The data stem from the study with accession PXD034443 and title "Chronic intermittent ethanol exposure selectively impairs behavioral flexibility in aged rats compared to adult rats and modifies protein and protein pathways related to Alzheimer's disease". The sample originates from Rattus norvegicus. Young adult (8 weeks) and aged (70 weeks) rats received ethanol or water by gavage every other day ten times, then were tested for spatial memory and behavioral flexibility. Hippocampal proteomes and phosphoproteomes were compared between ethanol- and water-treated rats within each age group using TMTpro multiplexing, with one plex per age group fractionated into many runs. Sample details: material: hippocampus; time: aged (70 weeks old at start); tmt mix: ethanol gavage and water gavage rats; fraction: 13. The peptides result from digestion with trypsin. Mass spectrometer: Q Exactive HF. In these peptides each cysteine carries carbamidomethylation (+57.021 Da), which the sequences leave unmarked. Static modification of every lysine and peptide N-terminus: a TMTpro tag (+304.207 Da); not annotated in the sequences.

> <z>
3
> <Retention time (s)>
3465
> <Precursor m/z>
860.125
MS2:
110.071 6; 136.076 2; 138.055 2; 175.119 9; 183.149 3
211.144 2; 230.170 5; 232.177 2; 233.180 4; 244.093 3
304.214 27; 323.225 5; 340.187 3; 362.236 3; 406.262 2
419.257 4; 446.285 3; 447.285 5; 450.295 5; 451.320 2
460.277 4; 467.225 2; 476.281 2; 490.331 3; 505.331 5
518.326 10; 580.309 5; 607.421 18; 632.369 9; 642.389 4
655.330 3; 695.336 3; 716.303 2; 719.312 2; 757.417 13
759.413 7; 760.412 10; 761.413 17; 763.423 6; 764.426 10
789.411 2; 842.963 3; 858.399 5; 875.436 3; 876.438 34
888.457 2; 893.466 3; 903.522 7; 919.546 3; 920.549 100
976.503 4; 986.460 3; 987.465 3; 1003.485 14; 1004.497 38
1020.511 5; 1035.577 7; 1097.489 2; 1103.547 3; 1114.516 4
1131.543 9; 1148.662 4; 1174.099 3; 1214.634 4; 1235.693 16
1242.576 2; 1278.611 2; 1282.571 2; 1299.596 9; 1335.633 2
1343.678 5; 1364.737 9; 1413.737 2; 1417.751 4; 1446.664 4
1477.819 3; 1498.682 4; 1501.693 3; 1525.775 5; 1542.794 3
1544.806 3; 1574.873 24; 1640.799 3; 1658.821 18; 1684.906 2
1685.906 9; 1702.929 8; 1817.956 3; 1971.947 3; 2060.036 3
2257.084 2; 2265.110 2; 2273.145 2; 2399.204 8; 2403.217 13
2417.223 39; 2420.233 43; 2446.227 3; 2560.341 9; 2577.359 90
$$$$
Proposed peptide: GGVNEDQPLESLDPTDKR, confident
Mods: only the fixed ones; Elemental formula: C97[13C]14H182N26[15N]4O39; Backbone bonds with an ion: 15 of 17; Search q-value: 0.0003; Source protein: GPRIN family member 3 (Gprin3, A0ABK0LZG4); Residues: 559-576; Organism: Rattus norvegicus; Precursor neutral mass: 2577.353 Da
Annotated peaks: 920.549 (y5); 1004.497 (b7); 876.438 (b6); 304.214 (y2++); 1574.873 (y11); 607.421 (y2); 1658.821 (b13); 761.413 (b5); 1235.693 (y8); 518.326 (b3); 175.119 (y1); 632.369 (b4); 1364.737 (y9); 1685.906 (y12-NH3); 1702.929 (y12); 903.522 (y5-NH3); 1035.577 (y6); 1343.678 (b10); 1525.775 (b12-H2O); 976.503 (a7); 1214.634 (b9); 419.257 (b2); 1148.662 (y7); 362.236 (b1); 183.149 (int(PL-CO)); 1817.956 (y13); 244.093 (int(NE)); 655.330 (int(PLESLD)); 490.331 (a3); 340.187 (int(PLE)); 987.465 (b7-NH3); 1640.799 (b13-H2O); 842.963 (y12-H2O++); 1971.947 (b16); 1477.819 (y10); 211.144 (int(PL)); 1684.906 (y12-H2O)
Likely co-fragmented peptide: TVHDMDQFGQQQYDIYER/3 at m/z 859.74, with 467.225 (y3); 505.331 (b2); 580.309 (y4); 642.389 (b3); 695.336 (y5); 757.417 (b4); 858.399 (y6); 888.457 (b5); 986.460 (y7); 1003.485 (b6); 1114.516 (y8); 1131.543 (b7); 1242.576 (y9); 1278.611 (b8); 1299.596 (y10); 1335.633 (b9); 1446.664 (y11)